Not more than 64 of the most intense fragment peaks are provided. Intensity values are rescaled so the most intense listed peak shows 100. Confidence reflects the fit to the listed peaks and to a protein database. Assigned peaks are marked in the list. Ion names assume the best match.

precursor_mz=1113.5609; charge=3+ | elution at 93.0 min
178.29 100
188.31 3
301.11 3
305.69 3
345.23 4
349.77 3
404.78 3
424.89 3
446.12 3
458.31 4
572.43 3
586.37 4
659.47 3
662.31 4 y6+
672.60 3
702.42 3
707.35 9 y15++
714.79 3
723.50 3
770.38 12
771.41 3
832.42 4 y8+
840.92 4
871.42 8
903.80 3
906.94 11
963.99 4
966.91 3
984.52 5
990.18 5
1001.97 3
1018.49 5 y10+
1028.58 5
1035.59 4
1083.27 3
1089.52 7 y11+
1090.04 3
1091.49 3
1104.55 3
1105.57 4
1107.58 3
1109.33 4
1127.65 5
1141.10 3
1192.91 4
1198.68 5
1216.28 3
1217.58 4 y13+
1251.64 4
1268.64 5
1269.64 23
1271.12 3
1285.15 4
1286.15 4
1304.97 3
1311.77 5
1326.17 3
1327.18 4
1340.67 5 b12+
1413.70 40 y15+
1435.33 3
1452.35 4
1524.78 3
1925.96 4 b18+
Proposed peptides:
- QVDDLEELDIGIQAMAAIPVGAAGEGIGESDVR - 60%
Observed mass: 3337.661 Da

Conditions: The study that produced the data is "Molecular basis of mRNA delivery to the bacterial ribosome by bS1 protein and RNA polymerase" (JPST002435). Sample species: Escherichia coli. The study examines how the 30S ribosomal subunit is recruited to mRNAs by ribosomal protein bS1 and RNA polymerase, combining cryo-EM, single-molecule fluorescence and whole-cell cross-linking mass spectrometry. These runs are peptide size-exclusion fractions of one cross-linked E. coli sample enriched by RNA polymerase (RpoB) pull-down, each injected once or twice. Experimental condition: fraction: peptide SEC fraction 5. For digestion, trypsin was used. Instrument: Orbitrap Fusion Lumos (fragmentation by HCD).